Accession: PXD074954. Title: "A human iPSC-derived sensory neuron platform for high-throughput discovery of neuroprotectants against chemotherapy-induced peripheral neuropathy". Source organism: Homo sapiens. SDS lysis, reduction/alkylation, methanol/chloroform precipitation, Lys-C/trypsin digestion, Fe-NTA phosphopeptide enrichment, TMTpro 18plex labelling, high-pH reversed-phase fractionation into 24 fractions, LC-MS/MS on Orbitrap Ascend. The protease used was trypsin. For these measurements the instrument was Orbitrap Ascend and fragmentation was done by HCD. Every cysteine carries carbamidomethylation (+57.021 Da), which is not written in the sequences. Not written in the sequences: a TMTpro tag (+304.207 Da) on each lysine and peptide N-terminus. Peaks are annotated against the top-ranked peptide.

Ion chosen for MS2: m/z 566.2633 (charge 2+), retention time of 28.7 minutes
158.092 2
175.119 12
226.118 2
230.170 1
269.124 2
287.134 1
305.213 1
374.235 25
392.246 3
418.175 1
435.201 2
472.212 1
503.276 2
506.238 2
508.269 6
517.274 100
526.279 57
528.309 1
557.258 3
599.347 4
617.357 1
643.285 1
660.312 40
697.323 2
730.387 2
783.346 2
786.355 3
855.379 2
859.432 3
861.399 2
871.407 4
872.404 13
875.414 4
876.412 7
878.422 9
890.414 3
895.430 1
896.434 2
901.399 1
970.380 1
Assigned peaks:
y1 175.119
y3 435.201
y4 506.238
y6 660.312
b1 472.212
b4 697.323
y1-NH3 158.092
y2-NH3 287.134
y3-NH3 418.175
y6-NH3 643.285
b3-H3PO4 528.309
b4-H3PO4 599.347
b5-H3PO4 730.387
b6-H3PO4 859.432
parent-H3PO4^2 517.274
parent-H2O^2 557.258
internal PGA 226.118
whole tag 305.213
Match: S(+79.97)PGAMER
Match confidence: high, 99%
Theoretical neutral mass: 1130.5116 Da | Error: +0.4 ppm | Bond coverage: 4 of 6 | From protein: Focal adhesion kinase 1 (PTK2, Q05397) | Position in protein: 29-35 | Species: Homo sapiens | Neutral mass: 1130.512 Da